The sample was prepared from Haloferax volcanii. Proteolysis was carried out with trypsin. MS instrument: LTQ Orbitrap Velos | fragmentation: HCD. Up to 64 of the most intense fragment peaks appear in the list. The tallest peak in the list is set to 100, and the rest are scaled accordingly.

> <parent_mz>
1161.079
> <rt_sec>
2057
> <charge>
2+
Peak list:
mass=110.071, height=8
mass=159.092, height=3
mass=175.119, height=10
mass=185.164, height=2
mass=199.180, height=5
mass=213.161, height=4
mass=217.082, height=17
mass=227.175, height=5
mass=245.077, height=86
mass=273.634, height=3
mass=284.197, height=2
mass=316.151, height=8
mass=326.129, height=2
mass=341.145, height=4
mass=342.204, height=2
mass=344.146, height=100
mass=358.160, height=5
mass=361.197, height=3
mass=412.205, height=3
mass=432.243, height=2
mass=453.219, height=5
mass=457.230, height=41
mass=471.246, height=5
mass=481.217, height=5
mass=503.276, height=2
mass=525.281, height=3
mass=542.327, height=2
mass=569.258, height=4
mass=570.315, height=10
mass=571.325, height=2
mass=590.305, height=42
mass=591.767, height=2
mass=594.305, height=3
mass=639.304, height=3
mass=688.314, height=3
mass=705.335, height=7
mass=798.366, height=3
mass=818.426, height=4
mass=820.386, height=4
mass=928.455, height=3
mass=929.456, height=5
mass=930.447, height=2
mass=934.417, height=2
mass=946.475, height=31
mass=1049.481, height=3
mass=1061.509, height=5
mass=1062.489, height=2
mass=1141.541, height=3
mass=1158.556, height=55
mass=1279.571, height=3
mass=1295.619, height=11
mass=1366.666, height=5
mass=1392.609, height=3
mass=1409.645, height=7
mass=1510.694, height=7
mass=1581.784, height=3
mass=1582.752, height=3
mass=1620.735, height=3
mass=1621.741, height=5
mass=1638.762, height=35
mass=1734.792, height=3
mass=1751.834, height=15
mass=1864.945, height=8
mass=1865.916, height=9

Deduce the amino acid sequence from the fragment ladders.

The precursor is at m/z 1161.079, its charge is 2+, and its neutral mass is 2320.143 Da.

y ladder, starting at 19.018 for water plus a proton, read from the C-terminus:
y1 175.119: +156.101 = R
y2 361.197: +186.078 = W
y3 432.243: +71.046 = A
y4 503.276: +71.033 = A
y5 590.305: +87.029 = S
y6 705.335: +115.030 = D
y7 818.426: +113.091 = L/I
y8 946.475: +128.049 = Q
y9 1061.509: +115.034 = D
y10 1158.556: +97.047 = P
y11 1295.619: +137.063 = H
y12 1409.645: +114.026 = N
y13 1510.694: +101.049 = T
y? 1638.762: +128.068 = a gap, perhaps Q, or A + G
y? 1751.834: +113.072 = L/I
From the last y ion to the intact peptide (MH+): 569.32 = an unread stretch

b series from the N-terminal end, starting value H+ (1.007):
b2 245.077: +244.070 = a gap, perhaps D + E, or M(+15.99) + P
b3 344.146: +99.069 = V
b4 457.230: +113.084 = L/I
b5 570.315: +113.085 = L/I

The steps fix (244.070 Da)VLLL(128.068 Da)TNHPDQLDSAAWR, where a mass stands for residues that they leave open. L stands for leucine or isoleucine, which have the same mass.

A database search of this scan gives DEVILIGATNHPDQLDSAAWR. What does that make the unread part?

DE weighs 244.070, for the gap of 244.070.
GA weighs 128.059, for the gap of 128.068.
Total: 2320.145 Da calculated, 2320.143 Da from the precursor.

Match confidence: 99%
Peak assignments:
mz,ion
175.12,y1
361.20,y2
432.24,y3
503.28,y4
590.31,y5
705.34,y6
818.43,y7
946.48,y8
1061.51,y9
1158.56,y10
1295.62,y11
1409.65,y12
1510.69,y13
1638.76,y15
1751.83,y16
1864.95,y17
245.08,b2
344.15,b3
457.23,b4
570.32,b5
688.31,y6-NH3
928.46,y8-H2O
929.46,y8-NH3
1141.54,y10-NH3
639.30,y11-H2O++
1392.61,y12-NH3
1620.74,y15-H2O
1621.74,y15-NH3
1734.79,y16-NH3
326.13,b3-H2O
217.08,a2
316.15,a3
185.16,int VI-CO
199.18,int IL-CO
213.16,int VI
227.18,int IL
284.20,int LIG
341.15,int PDQ
342.20,int EVI
569.26,int PDQLD
110.07,immonium H
159.09,immonium W